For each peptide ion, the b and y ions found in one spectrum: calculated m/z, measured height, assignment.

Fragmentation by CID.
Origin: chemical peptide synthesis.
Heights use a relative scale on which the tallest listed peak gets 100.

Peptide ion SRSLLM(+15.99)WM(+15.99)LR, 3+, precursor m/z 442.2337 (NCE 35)
-----
175.119	4% y1
244.140	2% b2
279.174	5% b5++
288.203	15% y2
311.163	16% y4++
331.172	3% b3
352.692	100% b6++
384.680	52% y5++
435.238	15% y3
519.249	21% b8++
541.280	2% y8++
557.341	34% b5
575.791	5% b9++
621.318	98% y4
704.376	10% b6
768.353	14% y5
-----

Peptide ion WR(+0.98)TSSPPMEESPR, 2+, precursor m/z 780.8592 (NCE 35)
-----
272.172	2% y2
344.172	13% b2
359.204	5% y3
445.219	8% b3
471.721	4% y8++
488.246	5% y4
532.251	2% b4
558.753	3% y10++
601.761	8% b10++
609.277	1% y11++
617.289	5% y5
619.283	9% b5
687.820	1% y12++
716.336	2% b6
748.329	2% y6
845.382	6% y7
942.435	100% y8
944.429	3% b8
1029.467	14% y9
1073.472	2% b9
1116.499	21% y10
1202.515	3% b10
1217.547	62% y11
1289.547	2% b11
-----

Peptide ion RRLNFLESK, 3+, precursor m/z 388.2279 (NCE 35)
-----
147.113	2% y1
234.145	20% y2
344.206	1% b5++
400.748	6% b6++
465.269	100% b7++
508.785	8% b8++
-----

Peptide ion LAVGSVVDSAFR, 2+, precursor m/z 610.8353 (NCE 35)
-----
175.119	1% y1
185.128	6% b2
284.197	7% b3
322.187	11% y2
341.218	5% b4
393.224	9% y3
428.250	11% b5
469.241	1% y9++
480.257	18% y4
518.775	77% y10++
527.319	31% b6
554.293	8% y11++
595.283	44% y5
626.387	9% b7
694.352	100% y6
741.414	12% b8
793.420	30% y7
828.446	3% b9
880.452	21% y8
899.483	4% b10
937.474	61% y9
1036.542	19% y10
1046.552	3% b11
-----

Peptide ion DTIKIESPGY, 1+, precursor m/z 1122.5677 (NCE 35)
-----
330.166	2% b3
336.155	4% y3
423.187	5% y4
458.261	47% b4
571.345	61% b5
665.314	5% y6
700.388	52% b6
787.420	100% b7
793.409	25% y7
884.472	8% b8
906.493	9% y8
941.494	15% b9
1007.541	18% y9
-----

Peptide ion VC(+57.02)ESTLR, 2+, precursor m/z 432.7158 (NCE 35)
-----
175.119	3% y1
260.106	32% b2
288.203	2% y2
383.182	27% y6++
389.251	13% y3
476.283	22% y4
605.325	100% y5
765.356	15% y6
-----

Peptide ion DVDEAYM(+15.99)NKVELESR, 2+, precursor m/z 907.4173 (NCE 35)
-----
262.151	18% y2
391.194	18% y3
459.172	9% b4
504.278	55% y4
530.209	18% b5
633.320	82% y5
642.816	18% y10++
678.335	55% y11++
693.273	18% b6
732.389	82% y6
742.856	100% y12++
776.845	9% b13++
800.370	55% y13++
840.308	9% b7
849.904	73% y14++
860.484	27% y7
974.527	55% y8
1121.562	36% y9
1181.514	36% b10
1284.625	36% y10
1310.557	27% b11
1355.662	18% y11
1423.641	18% b12
1552.684	27% b13
-----

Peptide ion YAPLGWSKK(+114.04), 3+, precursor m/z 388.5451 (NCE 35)
-----
235.108	17% b2
238.645	1% y3++
261.156	1% y1
331.685	1% y4++
332.160	1% b3
360.195	1% y5++
416.737	1% y6++
465.264	100% y7++
476.283	4% y3
500.782	3% y8++
502.266	2% b5
719.383	2% y5
-----

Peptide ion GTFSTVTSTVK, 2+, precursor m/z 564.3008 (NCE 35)
-----
246.181	3% y2
306.145	5% b3
347.229	22% y3
393.177	19% b4
434.261	68% y4
485.266	100% y9++
494.225	16% b5
535.309	81% y5
535.790	16% y10++
593.293	22% b6
634.377	76% y6
694.341	24% b7
735.425	43% y7
781.373	8% b8
822.457	59% y8
969.525	27% y9
981.489	5% b10
-----

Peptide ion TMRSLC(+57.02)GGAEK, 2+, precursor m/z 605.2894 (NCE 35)
-----
233.095	3% b2
276.155	12% y2
295.160	1% b5++
311.137	2% y6++
347.193	7% y3
367.679	1% y7++
375.175	3% b6++
389.197	14% b3
404.214	11% y4
432.197	37% b8++
461.235	29% y5
467.715	5% b9++
476.229	8% b4
489.245	12% y9++
532.237	15% b10++
554.766	6% y10++
589.313	41% b5
621.266	22% y6
734.350	14% y7
749.343	30% b6
806.365	17% b7
821.382	28% y8
863.386	20% b8
934.423	69% b9
977.483	7% y9
1063.466	100% b10
1108.524	2% y10
-----

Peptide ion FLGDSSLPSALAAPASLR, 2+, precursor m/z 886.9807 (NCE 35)
-----
433.208	3% b4
435.264	1% y9++
520.240	2% b5
543.325	35% y5
607.272	3% b6
614.362	18% y6
685.399	18% y7
720.356	20% b7
756.904	2% y16++
798.483	9% y8
869.520	4% y9
956.552	2% y10
975.478	3% b10
1053.605	100% y11
1088.562	4% b11
1159.599	6% b12
1166.689	6% y12
1230.636	9% b13
1253.721	4% y13
1340.753	3% y14
1512.802	1% y16
-----

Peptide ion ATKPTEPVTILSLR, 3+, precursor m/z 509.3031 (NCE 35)
-----
173.092	2% b2
175.119	1% y1
199.624	2% b4++
244.663	2% y4++
288.203	12% y2
301.187	16% b3
314.669	1% b6++
351.729	46% y6++
363.195	17% b7++
375.235	60% y3
412.729	54% b8++
449.790	31% y8++
463.253	28% b9++
488.319	100% y4
499.287	2% b5
519.795	14% b10++
576.337	42% b11++
601.403	27% y5
613.361	6% y11++
619.853	14% b12++
628.330	22% b6
676.395	2% b13++
677.409	6% y12++
702.451	59% y6
725.383	2% b7
801.519	1% y7
824.451	38% b8
925.499	8% b9
1038.583	2% b10
-----